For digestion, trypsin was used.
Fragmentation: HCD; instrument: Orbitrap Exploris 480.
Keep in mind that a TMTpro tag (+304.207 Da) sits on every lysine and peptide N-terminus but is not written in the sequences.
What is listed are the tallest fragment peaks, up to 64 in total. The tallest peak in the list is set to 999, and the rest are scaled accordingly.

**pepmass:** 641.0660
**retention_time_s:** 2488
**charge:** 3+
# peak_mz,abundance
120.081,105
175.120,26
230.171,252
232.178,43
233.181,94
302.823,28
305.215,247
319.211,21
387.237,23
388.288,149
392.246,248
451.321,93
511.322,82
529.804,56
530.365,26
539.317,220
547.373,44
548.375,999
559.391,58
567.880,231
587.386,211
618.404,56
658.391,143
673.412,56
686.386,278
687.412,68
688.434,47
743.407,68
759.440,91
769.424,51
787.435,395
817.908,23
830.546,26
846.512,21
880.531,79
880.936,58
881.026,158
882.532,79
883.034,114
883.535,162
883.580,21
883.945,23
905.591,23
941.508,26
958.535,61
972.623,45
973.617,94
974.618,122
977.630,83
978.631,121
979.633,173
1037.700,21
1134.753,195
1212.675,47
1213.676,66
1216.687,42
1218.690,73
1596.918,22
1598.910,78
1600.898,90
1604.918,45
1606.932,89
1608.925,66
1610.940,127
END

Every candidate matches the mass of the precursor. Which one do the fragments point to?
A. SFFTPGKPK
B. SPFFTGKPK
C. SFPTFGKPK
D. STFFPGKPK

Choice A (SFFTPGKPK). In terms of matched b and y ions, the counts are 12 for A, 6 for B, 7 for C and 9 for D.

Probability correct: 99%
Fragment ions: 451.32 y1 | 548.38 y2 | 1037.70 y4 | 1134.75 y5 | 567.88 y5^2 | 618.40 y6^2 | 392.25 b1 | 539.32 b2 | 686.39 b3 | 787.44 b4 | 941.51 b6 | 687.41 b7^2 | 530.37 y2-H2O | 769.42 b4-H2O | 511.32 a2 | 658.39 a3 | 759.44 a4 | 587.39 int PGK | 688.43 int TPGK | 120.08 imm. F | 305.22 cleaved tag